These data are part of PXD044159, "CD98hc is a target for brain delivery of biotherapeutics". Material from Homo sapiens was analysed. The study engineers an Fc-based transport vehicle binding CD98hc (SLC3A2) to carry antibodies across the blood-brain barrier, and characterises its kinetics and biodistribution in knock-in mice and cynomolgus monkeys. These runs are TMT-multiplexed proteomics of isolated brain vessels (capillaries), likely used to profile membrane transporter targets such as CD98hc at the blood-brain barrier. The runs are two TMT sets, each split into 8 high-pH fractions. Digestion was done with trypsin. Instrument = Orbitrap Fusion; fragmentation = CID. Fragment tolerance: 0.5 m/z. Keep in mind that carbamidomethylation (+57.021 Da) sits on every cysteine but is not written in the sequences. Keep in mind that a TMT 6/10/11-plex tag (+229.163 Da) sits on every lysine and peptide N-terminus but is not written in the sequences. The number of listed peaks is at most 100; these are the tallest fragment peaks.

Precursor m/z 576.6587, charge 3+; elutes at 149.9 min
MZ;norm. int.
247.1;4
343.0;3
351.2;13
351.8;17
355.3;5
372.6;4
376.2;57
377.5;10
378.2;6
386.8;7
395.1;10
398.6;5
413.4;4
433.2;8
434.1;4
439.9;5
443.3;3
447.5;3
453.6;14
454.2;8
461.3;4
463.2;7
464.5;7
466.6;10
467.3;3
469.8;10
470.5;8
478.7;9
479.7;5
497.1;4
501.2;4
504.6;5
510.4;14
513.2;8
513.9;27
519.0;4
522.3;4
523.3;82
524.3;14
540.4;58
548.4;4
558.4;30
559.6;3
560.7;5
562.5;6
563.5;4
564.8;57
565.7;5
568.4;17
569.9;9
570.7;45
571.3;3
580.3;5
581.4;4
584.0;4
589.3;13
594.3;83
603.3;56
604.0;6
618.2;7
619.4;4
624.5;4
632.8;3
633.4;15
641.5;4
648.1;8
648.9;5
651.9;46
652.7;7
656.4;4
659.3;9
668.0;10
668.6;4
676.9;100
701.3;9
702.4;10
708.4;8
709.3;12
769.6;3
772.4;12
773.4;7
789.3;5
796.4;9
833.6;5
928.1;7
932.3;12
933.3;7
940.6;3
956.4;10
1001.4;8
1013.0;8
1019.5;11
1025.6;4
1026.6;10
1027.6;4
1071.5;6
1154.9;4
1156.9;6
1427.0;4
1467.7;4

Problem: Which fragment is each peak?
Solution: 376.2 [y1 +K], 523.3 [y2 +F], 709.3 [y3 +W], 796.4 [y4 +S], 398.6 [y4²⁺], 956.4 [y5 +C], 478.7 [y5²⁺], 558.4 [b3 +SLQ], 659.3 [b4 +T], 772.4 [b5 +I], 386.8 [b5²⁺], 932.3 [b6 +C], 466.6 [b6²⁺], 1019.5 [b7 +S], 510.4 [b7²⁺], 603.3 [b8²⁺ +W], 676.9 [b9²⁺ +F], 469.8 [y5-H2O²⁺], 594.3 [b8-H2O²⁺], 668.0 [b9-H2O²⁺], 570.7 [prec-H2O³⁺], 524.3 [y2 13C], 559.6 [b3 13C], 773.4 [b5 13C], 933.3 [b6 13C]

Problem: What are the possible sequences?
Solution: SLQTICSWFK
How sure: very strong, 99%

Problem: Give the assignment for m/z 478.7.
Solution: The ion y5²⁺ gives the peak at m/z 478.7; it corresponds to the last 5 residues (CSWFK), charge 2+.

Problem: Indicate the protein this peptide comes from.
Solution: Ufm1-specific protease 2 (UFSP2, Q9NUQ7), residues 306 to 315.

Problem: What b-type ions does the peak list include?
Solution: b3, b4, b5, b6, b7, b8 and b9.